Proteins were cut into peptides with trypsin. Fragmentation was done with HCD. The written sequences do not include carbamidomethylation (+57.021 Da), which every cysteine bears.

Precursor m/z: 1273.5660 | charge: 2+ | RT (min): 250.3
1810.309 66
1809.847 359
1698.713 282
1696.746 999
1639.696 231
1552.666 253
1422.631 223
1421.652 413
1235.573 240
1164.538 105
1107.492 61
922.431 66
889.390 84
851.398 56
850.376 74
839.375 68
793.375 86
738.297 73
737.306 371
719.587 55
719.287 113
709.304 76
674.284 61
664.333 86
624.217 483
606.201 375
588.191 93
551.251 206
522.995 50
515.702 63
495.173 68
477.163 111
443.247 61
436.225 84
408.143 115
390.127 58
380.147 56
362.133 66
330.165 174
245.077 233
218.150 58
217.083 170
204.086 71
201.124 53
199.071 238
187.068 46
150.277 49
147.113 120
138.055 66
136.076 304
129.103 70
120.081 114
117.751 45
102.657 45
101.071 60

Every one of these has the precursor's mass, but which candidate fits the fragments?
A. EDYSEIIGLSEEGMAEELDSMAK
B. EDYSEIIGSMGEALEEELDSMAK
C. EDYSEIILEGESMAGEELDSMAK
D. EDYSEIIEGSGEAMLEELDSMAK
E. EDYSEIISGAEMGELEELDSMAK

(B)

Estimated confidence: very high
Fragment annotation:
y1-H2O	129.103
imm. Y	136.076
y1	147.113
y2-NH3	201.124
a2	217.083
y2	218.150
b2	245.077
internal-SEI	330.165
a3	380.147
b3-H2O	390.127
b3	408.143
y4	436.225
internal-SEII	443.247
b4-H2O	477.163
b4	495.173
y5	551.251
b5-H2O	606.201
b5	624.217
y6	664.333
a6	709.304
b6-H2O	719.287
b6	737.306
y7	793.375
b7	850.376
b8-H2O	889.390
y8	922.431
y10	1164.538
y11	1235.573
y13	1421.652
y14	1552.666
y15	1639.696
y16	1696.746
y17	1809.847